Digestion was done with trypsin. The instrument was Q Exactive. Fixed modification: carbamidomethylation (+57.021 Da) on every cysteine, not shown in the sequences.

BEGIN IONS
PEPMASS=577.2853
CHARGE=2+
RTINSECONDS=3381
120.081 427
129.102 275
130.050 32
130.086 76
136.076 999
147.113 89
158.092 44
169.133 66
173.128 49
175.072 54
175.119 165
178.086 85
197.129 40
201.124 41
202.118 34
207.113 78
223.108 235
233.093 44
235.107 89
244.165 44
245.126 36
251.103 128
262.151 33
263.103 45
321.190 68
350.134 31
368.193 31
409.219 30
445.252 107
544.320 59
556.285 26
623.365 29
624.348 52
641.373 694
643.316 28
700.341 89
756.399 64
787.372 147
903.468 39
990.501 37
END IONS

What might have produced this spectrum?
YSFDPVGNVR [99%]

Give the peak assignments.
| m/z | ion |
|---|---|
| 175.119 | y(1) |
| 445.252 | y(4) |
| 544.320 | y(5) |
| 641.373 | y(6) |
| 321.190 | y(6)++ |
| 756.399 | y(7) |
| 903.468 | y(8) |
| 990.501 | y(9) |
| 251.103 | b(2) |
| 158.092 | y(1)-NH3 |
| 624.348 | y(6)-NH3 |
| 233.093 | b(2)-H2O |
| 223.108 | a(2) |
| 169.133 | internal PV-CO |
| 197.129 | internal PV |
| 207.113 | internal SF-CO |
| 235.107 | internal SF |
| 263.103 | internal FD |
| 350.134 | internal SFD |
| 368.193 | internal PVGN |
| 120.081 | immonium F |
| 136.076 | immonium Y |
Further peaks fit a co-eluting peptide: DSYSGSFFSR, charge 2, m/z 576.75; its peaks: y(2) 262.151, y(3) 409.219, y(4) 556.285, y(5) 643.316, y(6) 700.341, y(7) 787.372